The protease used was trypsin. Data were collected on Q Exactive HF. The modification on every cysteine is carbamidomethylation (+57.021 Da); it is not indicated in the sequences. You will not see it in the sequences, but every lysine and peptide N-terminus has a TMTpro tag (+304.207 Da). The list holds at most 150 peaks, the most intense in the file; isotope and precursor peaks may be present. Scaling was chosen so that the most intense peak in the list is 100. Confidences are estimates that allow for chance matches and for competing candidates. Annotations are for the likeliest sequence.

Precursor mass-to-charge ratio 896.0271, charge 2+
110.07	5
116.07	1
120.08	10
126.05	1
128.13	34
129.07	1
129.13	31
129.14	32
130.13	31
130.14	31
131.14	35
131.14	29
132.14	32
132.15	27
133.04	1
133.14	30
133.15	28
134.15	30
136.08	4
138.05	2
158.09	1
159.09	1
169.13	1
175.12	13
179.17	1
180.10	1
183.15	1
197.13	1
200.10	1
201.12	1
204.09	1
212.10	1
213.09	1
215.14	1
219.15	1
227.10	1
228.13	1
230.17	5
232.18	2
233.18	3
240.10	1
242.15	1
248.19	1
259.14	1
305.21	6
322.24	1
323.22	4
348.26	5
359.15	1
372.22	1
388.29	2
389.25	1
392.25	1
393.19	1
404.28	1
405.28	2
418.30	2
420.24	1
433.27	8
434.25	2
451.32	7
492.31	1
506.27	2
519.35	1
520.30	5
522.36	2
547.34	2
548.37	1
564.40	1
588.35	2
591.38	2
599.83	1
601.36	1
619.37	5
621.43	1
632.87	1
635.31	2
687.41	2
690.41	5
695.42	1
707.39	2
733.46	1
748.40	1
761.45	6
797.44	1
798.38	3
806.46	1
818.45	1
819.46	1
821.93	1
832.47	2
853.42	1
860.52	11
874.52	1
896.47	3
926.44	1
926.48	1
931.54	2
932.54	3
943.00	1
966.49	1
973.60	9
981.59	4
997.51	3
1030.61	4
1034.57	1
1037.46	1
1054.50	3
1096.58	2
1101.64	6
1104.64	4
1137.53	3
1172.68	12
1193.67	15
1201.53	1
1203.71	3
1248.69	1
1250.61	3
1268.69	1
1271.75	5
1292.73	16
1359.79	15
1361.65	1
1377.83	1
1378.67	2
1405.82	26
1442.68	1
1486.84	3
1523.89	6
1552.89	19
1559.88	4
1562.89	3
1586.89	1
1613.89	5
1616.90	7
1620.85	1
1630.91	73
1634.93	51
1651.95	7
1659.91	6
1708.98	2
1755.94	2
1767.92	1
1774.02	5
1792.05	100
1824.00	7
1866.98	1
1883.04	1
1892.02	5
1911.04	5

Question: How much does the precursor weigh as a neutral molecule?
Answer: Mass (neutral) 1790.040 Da, computed as (m/z − 1.00728) × 2.

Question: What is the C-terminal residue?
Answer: Arginine, symbol R.

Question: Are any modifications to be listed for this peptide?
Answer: The answer is no.

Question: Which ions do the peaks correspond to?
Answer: reporter 128.13, reporter 129.13, reporter 129.14, reporter 130.13, reporter 130.14, reporter 131.14, reporter 131.14, reporter 132.14, reporter 132.15, reporter 133.14, reporter 133.15, reporter 134.15, y1-NH3 158.09, y1 175.12, y2-NH3 259.14, tag ion 305.21, y3-NH3 372.22, y3 389.25, a1 405.28, b1 433.27, a2 492.31, b2 520.30, y5 588.35, a3 591.38, b3-H2O 601.36, b3 619.37, y6 687.41, b4 690.41, a5 733.46, b5 761.45, y7 818.45, b6 860.52, y8 931.54, y8 13C 932.54, b7 973.60, y9 1030.61, y10 1101.64, b8 1104.64, y11 1172.68, b9 1203.71, y12 1271.75

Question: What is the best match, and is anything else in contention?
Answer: QSVAAVLMVAQLTR
Estimated probability: 0.99
Also possible: -